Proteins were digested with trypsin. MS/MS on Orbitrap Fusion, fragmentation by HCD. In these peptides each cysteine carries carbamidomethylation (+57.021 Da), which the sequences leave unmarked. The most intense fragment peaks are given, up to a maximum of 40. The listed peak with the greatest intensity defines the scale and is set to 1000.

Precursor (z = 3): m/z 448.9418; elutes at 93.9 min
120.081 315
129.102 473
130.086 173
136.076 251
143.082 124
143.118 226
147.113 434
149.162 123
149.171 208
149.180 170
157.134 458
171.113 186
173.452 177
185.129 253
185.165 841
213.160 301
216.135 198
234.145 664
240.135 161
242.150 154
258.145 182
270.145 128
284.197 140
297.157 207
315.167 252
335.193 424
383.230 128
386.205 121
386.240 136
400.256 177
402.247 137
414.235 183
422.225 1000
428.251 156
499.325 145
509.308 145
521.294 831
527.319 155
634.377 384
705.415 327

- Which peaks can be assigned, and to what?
  y1-H2O = 129.102, y1-NH3 = 130.086, internal-GL-CO = 143.118, y1 = 147.113, internal-IA-CO = 157.134, internal-GL = 171.113, internal-IA = 185.129, a2 = 185.165, b2 = 213.160, y2-H2O = 216.135, y2 = 234.145, internal-LSG-H2O = 240.135, internal-GIA = 242.150, internal-LSG = 258.145, internal-LGI = 284.197, internal-SGLG = 315.167, y3 = 335.193, y4 = 422.225, a6 = 499.325, b6-H2O = 509.308, y5 = 521.294, b6 = 527.319, y6 = 634.377, y7 = 705.415

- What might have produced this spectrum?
  1. VLSGLGIAIVSTSK, probability 0.99

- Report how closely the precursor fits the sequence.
  We calculate m/z 448.9414, so the error is +0.9 ppm.

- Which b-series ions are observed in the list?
  b2 and b6.

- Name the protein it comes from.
  Small ribosomal subunit protein uS8 (rpsH, Q8RIH0), residues 97 to 110.